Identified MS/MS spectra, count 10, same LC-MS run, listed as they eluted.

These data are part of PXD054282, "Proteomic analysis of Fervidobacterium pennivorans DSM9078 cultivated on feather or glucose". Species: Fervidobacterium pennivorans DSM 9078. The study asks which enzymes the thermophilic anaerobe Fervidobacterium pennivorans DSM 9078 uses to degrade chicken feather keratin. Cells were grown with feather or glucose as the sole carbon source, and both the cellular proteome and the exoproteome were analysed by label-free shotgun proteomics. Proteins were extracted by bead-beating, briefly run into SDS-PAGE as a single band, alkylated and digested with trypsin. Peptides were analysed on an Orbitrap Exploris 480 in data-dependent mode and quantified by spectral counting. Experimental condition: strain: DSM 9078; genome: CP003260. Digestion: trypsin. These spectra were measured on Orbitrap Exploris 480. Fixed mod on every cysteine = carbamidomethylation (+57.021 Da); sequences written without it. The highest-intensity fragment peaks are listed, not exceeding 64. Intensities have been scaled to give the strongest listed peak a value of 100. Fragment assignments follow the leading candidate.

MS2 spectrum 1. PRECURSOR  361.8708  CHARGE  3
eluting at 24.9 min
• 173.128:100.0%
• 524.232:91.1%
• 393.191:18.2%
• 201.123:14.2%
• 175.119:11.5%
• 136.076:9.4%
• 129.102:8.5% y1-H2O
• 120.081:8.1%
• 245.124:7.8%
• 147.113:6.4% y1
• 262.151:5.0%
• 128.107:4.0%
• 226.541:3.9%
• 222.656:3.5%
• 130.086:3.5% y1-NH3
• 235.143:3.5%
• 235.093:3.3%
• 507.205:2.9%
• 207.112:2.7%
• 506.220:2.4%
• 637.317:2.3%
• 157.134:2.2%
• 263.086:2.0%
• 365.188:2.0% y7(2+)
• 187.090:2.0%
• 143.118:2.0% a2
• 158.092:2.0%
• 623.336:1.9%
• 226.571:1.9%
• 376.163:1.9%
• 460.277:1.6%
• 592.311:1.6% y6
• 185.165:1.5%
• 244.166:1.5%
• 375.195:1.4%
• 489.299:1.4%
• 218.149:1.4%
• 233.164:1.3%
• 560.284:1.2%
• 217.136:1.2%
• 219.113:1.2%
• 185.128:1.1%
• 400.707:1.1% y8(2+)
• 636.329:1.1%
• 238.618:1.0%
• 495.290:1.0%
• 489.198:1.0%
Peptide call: VAIAHGMASVK (confidence 90%)
Bonds covered: 4 of 10 | From protein: Hydrogenase, Fe-only (Ferpe_0292, H9UA90) | Residues the ladder does not order: V1-I3, G6-V10

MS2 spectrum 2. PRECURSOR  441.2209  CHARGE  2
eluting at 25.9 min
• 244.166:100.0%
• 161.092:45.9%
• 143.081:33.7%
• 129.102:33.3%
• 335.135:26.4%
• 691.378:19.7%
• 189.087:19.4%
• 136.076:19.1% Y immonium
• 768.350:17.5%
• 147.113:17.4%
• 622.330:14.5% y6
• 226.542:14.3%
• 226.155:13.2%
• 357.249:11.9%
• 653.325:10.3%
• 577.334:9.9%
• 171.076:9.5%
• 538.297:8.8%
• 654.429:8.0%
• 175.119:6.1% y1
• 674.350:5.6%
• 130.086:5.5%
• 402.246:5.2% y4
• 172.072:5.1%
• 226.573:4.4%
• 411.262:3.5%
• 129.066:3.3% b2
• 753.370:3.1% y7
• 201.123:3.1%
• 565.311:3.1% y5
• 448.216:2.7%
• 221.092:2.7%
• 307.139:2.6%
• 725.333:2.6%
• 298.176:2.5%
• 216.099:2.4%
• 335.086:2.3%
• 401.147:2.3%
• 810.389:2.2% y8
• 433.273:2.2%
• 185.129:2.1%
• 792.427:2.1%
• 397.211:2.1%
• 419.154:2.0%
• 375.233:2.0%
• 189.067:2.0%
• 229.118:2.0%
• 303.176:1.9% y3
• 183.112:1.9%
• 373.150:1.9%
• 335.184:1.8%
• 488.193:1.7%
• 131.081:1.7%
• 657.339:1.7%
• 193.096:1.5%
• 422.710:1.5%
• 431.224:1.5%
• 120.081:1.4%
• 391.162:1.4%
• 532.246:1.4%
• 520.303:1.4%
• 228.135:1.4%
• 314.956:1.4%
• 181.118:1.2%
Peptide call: AGMGYVGAR (confidence 90%)
Bonds covered: 7 of 8 | From protein: Inosine-5'-monophosphate dehydrogenase (guaB, H9UAF1) | Residues the ladder does not order: G7-A8
Further peaks fit a co-eluting peptide: STNGYLPK [z=2] - y1 (147.113), b2 (189.087), y2 (244.166), y3 (357.249), y5 (577.334), y6 (691.378), y7 (792.427)

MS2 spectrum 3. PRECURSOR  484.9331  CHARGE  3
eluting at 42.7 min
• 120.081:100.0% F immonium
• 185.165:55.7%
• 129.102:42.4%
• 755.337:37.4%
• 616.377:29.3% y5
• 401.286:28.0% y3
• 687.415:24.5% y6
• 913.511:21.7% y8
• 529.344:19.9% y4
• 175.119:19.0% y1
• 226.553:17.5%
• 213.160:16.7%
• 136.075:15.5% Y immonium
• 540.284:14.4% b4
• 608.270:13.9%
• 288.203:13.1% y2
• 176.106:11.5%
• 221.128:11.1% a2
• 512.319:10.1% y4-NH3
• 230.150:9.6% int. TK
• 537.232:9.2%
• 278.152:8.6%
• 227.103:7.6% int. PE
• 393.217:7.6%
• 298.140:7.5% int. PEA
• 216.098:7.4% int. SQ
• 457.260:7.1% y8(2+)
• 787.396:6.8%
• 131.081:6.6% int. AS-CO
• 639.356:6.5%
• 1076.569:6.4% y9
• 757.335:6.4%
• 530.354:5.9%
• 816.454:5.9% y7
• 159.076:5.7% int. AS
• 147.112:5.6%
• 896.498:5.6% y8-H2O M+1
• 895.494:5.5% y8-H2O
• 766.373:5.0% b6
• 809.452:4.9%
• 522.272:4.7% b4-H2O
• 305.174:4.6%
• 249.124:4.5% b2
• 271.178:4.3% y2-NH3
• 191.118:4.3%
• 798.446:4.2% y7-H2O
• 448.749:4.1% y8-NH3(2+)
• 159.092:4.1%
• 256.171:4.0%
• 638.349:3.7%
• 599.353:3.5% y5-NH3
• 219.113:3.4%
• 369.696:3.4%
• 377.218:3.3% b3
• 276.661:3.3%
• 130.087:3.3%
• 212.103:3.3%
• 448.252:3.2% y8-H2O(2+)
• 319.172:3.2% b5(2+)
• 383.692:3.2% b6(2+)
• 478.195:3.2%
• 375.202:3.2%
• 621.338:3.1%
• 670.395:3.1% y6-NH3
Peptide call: FTKYPEASQIIR (confidence 99%)
Bonds covered: 10 of 11 | From protein: Carbohydrate ABC transporter substrate-binding protein, CUT1 family (Ferpe_1239, H9UCT4) | Residues the ladder does not order: F1-T2

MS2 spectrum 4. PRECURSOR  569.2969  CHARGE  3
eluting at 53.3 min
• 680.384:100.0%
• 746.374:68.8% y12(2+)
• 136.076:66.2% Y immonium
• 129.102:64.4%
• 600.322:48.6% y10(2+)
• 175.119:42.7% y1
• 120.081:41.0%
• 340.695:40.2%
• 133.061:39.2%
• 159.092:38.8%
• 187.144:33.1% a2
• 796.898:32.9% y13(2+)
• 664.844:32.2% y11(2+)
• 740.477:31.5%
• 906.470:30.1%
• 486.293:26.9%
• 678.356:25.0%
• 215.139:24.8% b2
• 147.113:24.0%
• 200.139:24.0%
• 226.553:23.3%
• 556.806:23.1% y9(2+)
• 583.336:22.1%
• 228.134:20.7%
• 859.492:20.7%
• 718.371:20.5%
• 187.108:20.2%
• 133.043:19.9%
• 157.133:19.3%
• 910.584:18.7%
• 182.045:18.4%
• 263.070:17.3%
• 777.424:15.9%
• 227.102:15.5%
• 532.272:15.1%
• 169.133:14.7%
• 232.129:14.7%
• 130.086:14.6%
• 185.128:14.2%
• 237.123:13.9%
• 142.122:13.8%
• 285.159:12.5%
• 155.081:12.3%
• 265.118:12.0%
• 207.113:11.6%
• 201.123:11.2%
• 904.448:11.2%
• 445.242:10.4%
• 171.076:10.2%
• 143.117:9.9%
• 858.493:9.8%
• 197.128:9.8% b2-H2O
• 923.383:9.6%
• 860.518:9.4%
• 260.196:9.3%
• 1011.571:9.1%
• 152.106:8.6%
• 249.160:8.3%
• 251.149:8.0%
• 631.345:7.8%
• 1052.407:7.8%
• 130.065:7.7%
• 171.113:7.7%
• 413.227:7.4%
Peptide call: LTYESPELAEEIRR (confidence 90%)
Bonds covered: 6 of 13 | From protein: Flagellar motor switch protein FliG (Ferpe_1047, H9UCB1) | Residues the ladder does not order: P6-R13

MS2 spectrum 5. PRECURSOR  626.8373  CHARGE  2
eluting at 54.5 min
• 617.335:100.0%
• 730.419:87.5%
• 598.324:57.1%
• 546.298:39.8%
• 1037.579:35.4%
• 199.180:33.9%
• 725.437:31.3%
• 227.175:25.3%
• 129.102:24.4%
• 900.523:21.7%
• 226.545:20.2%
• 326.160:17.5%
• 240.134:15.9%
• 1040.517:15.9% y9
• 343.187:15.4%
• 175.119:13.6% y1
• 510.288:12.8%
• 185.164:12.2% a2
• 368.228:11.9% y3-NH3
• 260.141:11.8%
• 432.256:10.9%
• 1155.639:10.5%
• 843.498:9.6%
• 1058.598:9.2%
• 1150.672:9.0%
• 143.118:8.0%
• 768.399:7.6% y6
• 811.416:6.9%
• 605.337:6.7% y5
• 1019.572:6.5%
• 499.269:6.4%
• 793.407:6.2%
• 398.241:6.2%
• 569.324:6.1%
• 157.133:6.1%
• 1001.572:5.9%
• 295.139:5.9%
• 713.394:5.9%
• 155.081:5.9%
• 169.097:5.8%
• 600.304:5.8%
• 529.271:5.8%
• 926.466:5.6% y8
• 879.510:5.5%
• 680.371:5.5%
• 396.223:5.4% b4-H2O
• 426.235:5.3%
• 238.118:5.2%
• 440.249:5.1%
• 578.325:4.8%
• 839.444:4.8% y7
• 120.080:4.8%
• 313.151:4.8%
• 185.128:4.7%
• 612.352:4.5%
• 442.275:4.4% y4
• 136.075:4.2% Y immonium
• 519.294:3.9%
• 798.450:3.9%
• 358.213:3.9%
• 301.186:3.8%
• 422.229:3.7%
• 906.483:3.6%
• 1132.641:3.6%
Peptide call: LVNSAYYGLPR (confidence 90%)
Bonds covered: 7 of 10 | From protein: Domain HDIG-containing protein (Ferpe_0202, H9UA10) | Residues the ladder does not order: L1-V2, G8-P10
Further peaks fit a co-eluting peptide: ILMKPAAPGTGIIANGTVR [z=3] - b2 (227.175), b3 (358.213), y4 (432.256), y5 (546.298), y6 (617.335), b7 (725.437), y7 (730.419), y8 (843.498), b9 (879.510), y9 (900.523), y10 (1001.572), b11 (1037.579), y11 (1058.598), y12 (1155.639)

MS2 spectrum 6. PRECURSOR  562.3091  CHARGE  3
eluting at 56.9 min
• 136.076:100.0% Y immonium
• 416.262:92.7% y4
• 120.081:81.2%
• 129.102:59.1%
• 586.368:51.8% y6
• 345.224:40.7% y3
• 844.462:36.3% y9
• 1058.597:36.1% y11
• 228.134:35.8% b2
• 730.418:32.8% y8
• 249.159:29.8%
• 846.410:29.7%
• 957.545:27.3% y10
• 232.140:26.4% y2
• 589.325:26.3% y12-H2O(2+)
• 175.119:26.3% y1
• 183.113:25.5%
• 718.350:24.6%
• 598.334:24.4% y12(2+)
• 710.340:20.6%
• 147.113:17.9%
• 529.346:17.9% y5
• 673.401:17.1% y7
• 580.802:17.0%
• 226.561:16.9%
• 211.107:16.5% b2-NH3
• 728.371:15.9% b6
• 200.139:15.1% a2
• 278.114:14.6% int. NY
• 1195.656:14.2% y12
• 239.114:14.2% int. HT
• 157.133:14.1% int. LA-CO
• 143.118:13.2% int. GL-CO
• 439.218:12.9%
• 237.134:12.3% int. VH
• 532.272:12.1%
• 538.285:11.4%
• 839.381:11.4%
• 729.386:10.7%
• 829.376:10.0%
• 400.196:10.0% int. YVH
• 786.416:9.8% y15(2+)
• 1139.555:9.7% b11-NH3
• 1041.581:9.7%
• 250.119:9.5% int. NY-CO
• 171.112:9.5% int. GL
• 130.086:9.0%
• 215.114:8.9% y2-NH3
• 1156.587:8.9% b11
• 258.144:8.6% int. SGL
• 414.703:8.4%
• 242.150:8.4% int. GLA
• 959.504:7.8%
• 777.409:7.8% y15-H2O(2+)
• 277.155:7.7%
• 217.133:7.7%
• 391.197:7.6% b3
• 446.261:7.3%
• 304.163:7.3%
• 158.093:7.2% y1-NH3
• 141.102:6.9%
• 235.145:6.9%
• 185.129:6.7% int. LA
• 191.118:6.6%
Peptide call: LNYVHTLNGSGLAIGR (confidence 99%)
Bonds covered: 15 of 15 | From protein: Serine--tRNA ligase (serS, H9U9M1) | Residues the ladder does not order: none

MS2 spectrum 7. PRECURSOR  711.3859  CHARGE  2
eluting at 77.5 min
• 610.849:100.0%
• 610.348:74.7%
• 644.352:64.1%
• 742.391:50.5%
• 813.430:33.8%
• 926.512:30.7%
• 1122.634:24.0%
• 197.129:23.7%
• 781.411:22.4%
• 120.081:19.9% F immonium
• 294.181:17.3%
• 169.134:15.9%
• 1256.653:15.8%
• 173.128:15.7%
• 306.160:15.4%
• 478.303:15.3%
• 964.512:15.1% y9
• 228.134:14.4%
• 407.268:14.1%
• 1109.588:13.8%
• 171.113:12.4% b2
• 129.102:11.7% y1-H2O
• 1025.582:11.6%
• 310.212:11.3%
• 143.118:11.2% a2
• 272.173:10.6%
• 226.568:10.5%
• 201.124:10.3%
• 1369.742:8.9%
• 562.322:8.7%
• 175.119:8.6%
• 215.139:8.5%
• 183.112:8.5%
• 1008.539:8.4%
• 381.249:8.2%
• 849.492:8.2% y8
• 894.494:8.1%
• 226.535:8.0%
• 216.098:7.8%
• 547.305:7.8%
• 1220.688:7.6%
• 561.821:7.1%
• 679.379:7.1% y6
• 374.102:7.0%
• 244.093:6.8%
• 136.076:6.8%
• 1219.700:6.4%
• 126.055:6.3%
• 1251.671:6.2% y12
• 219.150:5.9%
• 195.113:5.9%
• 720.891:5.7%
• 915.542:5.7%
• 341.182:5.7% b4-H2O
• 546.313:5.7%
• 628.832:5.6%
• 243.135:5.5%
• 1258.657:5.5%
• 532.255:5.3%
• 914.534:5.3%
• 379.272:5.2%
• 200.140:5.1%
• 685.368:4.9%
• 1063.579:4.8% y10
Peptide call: VASTVDGLTGLFNK (confidence 90%)
Bonds covered: 5 of 13 | From protein: Diguanylate cyclase (GGDEF) domain-containing protein (Ferpe_0872, H9UBU3) | Residues the ladder does not order: V1-A2, S3-T4, G7-L8, T9-K14
Further peaks fit a co-eluting peptide: INEDM(ox)AALFTNLHPFQPR [z=3] - y1 (175.119), b2 (228.134), y2 (272.173), y5 (644.352), y6 (781.411), y7 (894.494), y8 (1008.539), y9 (1109.588), y10 (1256.653), y11 (1369.742)

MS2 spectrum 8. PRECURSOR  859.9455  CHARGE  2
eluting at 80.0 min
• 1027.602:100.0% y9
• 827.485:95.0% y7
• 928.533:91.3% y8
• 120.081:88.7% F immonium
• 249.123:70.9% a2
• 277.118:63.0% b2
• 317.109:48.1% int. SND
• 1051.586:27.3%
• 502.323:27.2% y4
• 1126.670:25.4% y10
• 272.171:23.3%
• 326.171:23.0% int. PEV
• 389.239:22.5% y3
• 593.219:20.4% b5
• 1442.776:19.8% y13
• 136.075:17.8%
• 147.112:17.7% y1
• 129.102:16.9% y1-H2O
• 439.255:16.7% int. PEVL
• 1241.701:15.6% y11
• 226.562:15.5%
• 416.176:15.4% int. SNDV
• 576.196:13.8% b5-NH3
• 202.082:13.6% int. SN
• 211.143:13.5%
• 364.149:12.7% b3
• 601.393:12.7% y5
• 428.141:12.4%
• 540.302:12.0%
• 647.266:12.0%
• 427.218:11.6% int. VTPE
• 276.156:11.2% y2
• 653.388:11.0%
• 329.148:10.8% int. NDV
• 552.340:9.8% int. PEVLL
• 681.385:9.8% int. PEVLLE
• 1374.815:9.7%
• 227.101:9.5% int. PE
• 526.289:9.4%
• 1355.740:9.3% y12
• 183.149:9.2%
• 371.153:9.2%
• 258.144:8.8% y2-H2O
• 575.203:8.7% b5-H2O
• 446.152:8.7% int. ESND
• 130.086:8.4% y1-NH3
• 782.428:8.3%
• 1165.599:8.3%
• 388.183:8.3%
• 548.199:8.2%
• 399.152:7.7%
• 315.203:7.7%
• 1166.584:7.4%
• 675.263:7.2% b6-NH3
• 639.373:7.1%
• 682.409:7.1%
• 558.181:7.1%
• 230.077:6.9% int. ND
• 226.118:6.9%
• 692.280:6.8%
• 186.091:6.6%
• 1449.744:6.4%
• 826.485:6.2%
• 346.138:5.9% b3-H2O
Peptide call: FESNDVVTPEVLLEK (confidence 99%)
Bonds covered: 12 of 14 | From protein: Large ribosomal subunit protein uL15 (rplO, H9UD78) | Residues the ladder does not order: F1-E2, P9-E10

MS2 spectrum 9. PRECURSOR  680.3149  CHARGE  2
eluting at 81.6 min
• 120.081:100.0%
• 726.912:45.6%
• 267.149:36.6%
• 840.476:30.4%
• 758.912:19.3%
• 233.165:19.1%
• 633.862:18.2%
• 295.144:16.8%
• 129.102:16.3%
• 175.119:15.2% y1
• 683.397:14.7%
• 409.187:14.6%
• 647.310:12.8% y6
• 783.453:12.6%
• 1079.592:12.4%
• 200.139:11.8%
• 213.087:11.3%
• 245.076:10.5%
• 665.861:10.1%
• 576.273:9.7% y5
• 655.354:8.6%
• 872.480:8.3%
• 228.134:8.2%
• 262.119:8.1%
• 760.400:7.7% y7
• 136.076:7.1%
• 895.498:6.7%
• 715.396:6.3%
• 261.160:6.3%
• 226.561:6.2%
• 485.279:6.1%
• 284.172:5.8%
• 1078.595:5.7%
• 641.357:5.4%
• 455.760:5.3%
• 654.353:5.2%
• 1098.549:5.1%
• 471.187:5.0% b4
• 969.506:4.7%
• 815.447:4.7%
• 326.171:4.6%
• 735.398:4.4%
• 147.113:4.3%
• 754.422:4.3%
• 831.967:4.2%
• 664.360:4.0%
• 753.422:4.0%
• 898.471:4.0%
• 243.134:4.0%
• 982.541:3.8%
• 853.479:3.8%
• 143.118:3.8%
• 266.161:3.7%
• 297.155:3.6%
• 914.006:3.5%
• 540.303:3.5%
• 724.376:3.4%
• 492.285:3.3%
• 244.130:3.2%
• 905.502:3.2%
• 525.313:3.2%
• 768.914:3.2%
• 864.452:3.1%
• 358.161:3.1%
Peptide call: (pyro)-QLMDELAGTENR (confidence 90%)
Bonds covered: 5 of 11 | From protein: LemA family protein (Ferpe_1970, H9UES5) | Residues the ladder does not order: Q1-D4, G8-N11
Further peaks fit a co-eluting peptide: FLEAYAGFELAK [z=2] - y1 (147.113), b2 (261.160), y7 (735.398), y8 (898.471), y9 (969.506), y10 (1098.549)

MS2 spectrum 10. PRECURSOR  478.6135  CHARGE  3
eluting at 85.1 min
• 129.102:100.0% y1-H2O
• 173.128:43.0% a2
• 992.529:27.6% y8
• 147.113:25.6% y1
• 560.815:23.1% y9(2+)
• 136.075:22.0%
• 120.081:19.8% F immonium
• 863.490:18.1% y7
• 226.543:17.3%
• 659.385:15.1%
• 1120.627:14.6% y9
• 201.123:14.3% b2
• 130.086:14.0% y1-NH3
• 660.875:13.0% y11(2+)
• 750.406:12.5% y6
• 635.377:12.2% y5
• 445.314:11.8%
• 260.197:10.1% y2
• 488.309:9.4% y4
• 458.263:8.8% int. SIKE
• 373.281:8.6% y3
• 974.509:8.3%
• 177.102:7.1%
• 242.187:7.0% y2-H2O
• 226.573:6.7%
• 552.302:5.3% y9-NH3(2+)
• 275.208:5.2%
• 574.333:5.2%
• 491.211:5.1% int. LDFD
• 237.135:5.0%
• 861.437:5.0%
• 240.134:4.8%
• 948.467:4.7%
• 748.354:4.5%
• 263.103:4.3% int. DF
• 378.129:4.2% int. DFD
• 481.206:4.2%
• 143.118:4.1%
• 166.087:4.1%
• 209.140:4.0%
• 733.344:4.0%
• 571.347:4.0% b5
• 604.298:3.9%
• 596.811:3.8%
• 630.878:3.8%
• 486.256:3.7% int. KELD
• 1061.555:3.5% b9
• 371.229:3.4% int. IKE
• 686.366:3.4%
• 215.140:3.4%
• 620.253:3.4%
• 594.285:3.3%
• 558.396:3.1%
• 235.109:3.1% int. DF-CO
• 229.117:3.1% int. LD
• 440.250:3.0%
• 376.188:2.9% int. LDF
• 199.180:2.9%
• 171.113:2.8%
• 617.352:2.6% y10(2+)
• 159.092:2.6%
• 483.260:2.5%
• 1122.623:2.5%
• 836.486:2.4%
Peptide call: ISIKELDFDLLK (confidence 99%)
Bonds covered: 11 of 11 | From protein: Phosphoribosylformylglycinamidine cyclo-ligase (Ferpe_1969, H9UES4) | Residues the ladder does not order: none